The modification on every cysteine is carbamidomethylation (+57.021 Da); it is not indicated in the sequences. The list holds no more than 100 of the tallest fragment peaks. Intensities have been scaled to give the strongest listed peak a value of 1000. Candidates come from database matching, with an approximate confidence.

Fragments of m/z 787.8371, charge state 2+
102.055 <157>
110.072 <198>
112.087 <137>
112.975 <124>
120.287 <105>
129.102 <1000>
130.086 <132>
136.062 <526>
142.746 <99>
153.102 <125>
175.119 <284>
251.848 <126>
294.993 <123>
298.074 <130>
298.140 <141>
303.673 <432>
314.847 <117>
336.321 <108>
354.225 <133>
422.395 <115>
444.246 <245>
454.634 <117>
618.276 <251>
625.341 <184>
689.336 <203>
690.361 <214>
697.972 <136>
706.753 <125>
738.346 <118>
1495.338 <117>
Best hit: unknown

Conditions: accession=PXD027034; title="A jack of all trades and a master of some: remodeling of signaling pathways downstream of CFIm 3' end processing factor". Sampled organism(s): Homo sapiens. Sample conditions: material: cultured cells (cell line). MS used: Q Exactive HF.